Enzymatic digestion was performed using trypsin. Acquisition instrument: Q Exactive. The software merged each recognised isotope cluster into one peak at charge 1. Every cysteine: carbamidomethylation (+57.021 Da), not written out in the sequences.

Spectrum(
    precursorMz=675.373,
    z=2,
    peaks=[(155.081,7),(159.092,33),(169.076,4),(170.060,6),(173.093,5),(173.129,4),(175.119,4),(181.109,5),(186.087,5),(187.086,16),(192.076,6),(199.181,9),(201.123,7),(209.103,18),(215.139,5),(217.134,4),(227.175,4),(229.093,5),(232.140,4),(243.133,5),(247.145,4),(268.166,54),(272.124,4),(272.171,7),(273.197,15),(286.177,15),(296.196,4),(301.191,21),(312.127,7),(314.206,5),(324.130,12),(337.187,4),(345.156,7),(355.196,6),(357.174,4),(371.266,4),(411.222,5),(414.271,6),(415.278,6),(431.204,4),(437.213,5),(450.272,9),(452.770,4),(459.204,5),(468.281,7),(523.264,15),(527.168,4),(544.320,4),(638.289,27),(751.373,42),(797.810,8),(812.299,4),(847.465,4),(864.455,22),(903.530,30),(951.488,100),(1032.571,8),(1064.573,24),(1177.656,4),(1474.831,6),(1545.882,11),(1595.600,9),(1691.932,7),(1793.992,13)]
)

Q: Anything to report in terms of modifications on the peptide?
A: No modifications to list.

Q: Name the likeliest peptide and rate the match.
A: ATLISILDQYGR, probability 0.99

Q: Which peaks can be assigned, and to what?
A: 155.081 b2-H2O; 173.093 b2; 173.129 internal IS-CO; 175.119 y1; 199.181 internal LI-CO; 201.123 internal IS; 215.139 internal TL; 227.175 internal LI; 232.140 y2; 268.166 b3-H2O; 286.177 b3; 296.196 internal LIS-H2O; 314.206 internal LIS; 357.174 internal LDQ; 468.281 b5-H2O; 523.264 y4; 638.289 y5; 751.373 y6; 864.455 y7; 951.488 y8; 1064.573 y9; 1177.656 y10

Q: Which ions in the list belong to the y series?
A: y1, y2, y4, y5, y6, y7, y8, y9 and y10.